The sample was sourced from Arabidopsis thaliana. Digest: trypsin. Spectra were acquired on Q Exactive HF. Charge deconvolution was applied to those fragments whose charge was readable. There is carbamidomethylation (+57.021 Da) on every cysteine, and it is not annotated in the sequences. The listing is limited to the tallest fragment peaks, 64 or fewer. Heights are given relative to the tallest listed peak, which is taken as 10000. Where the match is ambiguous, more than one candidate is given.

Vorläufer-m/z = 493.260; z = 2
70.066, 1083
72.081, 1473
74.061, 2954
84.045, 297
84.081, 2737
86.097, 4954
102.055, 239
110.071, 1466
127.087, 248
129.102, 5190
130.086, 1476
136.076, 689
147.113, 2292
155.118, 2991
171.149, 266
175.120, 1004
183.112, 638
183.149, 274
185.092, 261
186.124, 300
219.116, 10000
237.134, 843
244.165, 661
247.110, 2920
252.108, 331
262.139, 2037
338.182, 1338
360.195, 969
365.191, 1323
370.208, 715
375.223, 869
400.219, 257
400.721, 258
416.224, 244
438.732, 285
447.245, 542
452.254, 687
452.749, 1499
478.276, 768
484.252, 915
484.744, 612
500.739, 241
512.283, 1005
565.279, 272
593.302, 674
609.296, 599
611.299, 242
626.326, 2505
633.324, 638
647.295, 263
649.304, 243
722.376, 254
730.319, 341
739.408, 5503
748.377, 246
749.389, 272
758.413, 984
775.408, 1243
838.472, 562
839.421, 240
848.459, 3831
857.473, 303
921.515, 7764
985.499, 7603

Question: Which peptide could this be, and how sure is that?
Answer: M(ox)VINHLDK
Est. probability: 0.99
Alternatives: nothing close

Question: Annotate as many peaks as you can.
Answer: y1 +K = 147.113, y2 +D = 262.139, y3 +L = 375.223, y4 +H = 512.283, y5 +N = 626.326, y6 +I = 739.408, y6(2+) = 370.208, y7 +V = 838.472, b2 +M(ox)V = 247.110, b3 +I = 360.195, b5 +NH = 611.299, y1-H2O = 129.102, y1-NH3 = 130.086, y5-NH3 = 609.296, y6-NH3 = 722.376, b2-CH4SO = 183.112, b7-CH4SO = 775.408, a2 = 219.116, p-H2O(2+) = 484.252, p-NH3(2+) = 484.744, int(NH) = 252.108, int(INH) = 365.191, int(INHL) = 478.276, V immonium = 72.081, K-NH3 immonium = 84.081, L/I immonium = 86.097, H immonium = 110.071

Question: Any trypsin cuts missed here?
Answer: No.